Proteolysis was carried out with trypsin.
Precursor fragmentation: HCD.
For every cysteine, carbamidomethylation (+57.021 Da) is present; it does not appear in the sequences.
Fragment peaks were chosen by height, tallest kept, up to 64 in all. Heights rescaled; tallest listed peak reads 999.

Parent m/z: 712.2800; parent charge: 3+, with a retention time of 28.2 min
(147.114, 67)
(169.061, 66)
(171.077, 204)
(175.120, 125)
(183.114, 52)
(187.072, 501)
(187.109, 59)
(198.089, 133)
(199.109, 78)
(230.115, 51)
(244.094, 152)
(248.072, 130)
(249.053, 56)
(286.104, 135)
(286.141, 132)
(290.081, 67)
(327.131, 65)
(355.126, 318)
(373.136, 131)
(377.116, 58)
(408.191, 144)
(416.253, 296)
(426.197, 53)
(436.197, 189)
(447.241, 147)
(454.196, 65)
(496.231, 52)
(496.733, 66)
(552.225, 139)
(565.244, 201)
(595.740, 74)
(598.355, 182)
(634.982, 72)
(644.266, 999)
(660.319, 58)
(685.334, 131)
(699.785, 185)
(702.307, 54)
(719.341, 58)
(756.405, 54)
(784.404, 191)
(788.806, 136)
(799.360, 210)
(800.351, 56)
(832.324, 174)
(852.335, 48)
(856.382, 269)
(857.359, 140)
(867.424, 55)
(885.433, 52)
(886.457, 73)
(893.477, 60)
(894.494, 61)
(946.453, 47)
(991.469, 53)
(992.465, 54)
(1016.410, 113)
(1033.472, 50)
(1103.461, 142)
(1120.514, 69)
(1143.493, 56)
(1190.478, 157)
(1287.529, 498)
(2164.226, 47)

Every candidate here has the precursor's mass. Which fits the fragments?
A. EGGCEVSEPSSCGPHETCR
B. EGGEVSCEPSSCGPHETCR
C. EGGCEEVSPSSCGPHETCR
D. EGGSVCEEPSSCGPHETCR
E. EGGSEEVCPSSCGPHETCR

The answer is B, EGGEVSCEPSSCGPHETCR. Number of matched b and y ions: 14 for A, 17 for B, 14 for C, 14 for D and 14 for E.

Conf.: near certain
Interpreted peaks: b2-H2O (169.061) | y1 (175.120) | b2 (187.072) | int. VS (187.109) | b3 (244.094) | int. SC (248.072) | int. GEV (286.141) | int. CE (290.081) | b4-H2O (355.126) | b4 (373.136) | int. SCE (377.116) | y3 (436.197) | b5-H2O (454.196) | y9++ (552.225) | y4 (565.244) | y10++ (595.740) | y11++ (644.266) | y12-H2O++ (699.785) | y5 (702.307) | y13++ (788.806) | y6 (799.360) | y14++ (832.324) | y7 (856.382) | y8 (1016.410) | y10 (1190.478) | y11 (1287.529)